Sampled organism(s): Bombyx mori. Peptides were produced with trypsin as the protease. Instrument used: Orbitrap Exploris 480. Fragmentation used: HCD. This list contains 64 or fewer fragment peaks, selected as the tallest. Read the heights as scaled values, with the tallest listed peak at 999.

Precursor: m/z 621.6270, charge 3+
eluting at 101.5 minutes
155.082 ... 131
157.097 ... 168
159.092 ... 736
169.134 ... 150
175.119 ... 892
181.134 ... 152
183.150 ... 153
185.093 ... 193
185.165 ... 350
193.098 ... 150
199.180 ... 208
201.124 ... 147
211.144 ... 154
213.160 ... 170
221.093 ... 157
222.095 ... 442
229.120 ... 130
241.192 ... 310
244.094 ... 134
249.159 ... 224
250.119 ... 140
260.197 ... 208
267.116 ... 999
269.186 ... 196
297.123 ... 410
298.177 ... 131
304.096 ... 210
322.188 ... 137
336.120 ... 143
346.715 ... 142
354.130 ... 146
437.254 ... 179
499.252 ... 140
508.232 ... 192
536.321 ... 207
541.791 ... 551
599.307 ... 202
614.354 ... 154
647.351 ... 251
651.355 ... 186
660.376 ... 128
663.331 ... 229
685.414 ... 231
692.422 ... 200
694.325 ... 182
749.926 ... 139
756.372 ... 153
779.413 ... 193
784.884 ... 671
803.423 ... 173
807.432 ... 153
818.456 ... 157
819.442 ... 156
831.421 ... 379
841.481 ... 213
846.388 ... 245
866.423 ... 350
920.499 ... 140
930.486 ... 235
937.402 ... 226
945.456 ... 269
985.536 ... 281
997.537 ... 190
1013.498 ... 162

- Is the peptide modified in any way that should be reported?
  No modification to report.

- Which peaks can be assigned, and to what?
  175.119 y1, 692.422 y5, 346.715 y5²⁺, 541.791 y8²⁺, 599.307 y9²⁺, 663.331 y10²⁺, 756.372 y11²⁺, 784.884 y12²⁺, 866.423 y13²⁺, 267.116 a2, 159.092 immonium W

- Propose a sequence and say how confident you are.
  MYGWQDFQDFTLRR (secure, 99%)

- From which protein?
  Angiotensin-converting enzyme (BmAcer, Q9NDS8), residues 93 to 106.

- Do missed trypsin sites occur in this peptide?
  The enzyme failed to cut after R13, giving a count of 1.

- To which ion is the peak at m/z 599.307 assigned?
  The m/z 599.307 peak is y9²⁺, meaning the last 9 residues (DFQDFTLRR), charge 2+.